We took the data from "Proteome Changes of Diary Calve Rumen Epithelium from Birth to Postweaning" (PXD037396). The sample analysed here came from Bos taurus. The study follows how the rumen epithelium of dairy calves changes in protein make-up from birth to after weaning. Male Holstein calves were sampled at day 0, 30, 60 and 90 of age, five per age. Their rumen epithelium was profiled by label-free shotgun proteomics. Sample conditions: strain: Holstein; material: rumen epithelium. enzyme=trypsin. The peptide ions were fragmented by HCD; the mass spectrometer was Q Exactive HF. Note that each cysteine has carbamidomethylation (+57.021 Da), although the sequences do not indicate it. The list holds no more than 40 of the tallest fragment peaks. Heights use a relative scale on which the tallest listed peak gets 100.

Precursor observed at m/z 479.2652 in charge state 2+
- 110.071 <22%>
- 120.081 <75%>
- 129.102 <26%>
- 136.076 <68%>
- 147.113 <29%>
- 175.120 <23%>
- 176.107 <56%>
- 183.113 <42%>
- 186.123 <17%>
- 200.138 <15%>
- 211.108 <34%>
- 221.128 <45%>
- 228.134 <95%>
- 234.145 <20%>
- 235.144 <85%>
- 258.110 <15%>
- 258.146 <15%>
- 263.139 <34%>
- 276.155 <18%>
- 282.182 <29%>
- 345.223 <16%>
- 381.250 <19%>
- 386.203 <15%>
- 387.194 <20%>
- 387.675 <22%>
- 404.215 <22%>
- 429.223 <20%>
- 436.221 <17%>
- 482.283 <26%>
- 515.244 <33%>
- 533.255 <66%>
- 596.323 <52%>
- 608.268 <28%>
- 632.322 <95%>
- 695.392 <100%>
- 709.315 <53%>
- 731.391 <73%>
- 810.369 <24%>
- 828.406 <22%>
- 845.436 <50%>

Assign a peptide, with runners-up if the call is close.
YVVNHLGR
Confidence: secure

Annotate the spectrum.
175.120 → y1
345.223 → y3
482.283 → y4
596.323 → y5
695.392 → y6
263.139 → b2
235.144 → a2
110.071 → imm. H
136.076 → imm. Y
Another precursor seems to contribute: FTTGDAMSK [z=2] - y1 147.113, y2 234.145, y4 436.221, y6 608.268, y7 709.315, y8 810.369